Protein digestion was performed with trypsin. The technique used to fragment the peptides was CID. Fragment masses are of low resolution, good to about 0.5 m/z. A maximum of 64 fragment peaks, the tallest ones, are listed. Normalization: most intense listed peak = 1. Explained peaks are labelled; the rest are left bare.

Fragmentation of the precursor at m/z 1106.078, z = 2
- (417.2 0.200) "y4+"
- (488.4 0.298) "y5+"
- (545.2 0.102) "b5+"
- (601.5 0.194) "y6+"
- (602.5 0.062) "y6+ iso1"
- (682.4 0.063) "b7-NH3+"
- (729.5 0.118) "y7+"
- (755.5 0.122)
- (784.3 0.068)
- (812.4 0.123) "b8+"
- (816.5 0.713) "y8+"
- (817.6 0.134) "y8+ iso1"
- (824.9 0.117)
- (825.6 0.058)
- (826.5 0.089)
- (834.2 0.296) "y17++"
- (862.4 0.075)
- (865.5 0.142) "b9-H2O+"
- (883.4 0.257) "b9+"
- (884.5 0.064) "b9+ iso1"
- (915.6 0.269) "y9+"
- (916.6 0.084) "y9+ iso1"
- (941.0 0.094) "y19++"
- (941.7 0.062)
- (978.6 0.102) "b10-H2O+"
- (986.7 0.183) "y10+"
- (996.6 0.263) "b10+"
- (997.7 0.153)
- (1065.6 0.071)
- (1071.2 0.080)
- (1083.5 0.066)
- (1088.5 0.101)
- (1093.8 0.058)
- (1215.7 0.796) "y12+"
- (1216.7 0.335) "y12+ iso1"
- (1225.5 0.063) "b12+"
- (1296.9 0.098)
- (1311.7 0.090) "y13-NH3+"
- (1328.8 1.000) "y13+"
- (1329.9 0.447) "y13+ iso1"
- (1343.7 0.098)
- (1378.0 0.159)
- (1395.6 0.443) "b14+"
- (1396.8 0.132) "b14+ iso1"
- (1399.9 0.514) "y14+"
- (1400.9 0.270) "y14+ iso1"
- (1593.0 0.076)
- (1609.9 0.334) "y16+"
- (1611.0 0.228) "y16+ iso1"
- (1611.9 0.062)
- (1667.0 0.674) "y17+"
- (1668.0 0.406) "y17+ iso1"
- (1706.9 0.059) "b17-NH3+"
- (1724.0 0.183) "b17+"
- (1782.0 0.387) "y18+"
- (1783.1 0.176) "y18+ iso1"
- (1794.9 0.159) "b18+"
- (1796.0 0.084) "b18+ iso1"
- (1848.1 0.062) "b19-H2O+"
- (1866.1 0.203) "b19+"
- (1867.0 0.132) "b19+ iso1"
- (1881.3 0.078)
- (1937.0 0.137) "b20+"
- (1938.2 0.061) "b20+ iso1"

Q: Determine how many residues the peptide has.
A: A total of 22 residues.

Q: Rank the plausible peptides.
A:
  GC(cam)IVDGPLALDNAVSQIAAAQK - 0.99

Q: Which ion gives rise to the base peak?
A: It is y13+ at m/z 1328.8: the last 13 residues (LDNAVSQIAAAQK), charge 1+.

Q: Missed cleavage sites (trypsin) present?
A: The peptide contains none.